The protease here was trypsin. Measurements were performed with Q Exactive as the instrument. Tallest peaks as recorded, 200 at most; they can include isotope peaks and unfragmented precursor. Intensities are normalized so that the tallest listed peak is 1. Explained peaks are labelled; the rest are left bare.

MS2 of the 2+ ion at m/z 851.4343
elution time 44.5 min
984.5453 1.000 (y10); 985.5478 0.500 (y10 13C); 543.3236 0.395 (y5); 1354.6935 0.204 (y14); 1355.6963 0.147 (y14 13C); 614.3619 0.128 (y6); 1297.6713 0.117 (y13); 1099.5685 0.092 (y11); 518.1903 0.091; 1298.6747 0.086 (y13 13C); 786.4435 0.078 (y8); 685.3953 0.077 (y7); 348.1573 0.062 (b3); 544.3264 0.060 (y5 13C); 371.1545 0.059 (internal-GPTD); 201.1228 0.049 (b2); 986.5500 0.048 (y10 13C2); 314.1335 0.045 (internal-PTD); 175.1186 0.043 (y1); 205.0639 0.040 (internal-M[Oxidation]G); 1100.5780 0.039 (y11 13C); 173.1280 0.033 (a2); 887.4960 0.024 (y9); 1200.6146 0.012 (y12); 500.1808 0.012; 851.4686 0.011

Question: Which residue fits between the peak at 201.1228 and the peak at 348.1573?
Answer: The step is 147.0345; methionine (M) with oxidation has residue mass 147.0354 and matches it.

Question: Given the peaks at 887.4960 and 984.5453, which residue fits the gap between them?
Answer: A gap of 97.0493 fits proline (P), residue mass 97.0528.

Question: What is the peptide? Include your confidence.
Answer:
#1 SLM[Oxidation]GPTDPTTAAPGTIR [good]

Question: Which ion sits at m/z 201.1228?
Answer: Identity of m/z 201.1228: b2 - the first 2 residues (SL), charge 1+.

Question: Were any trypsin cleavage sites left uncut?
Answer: Missed cleavages: none.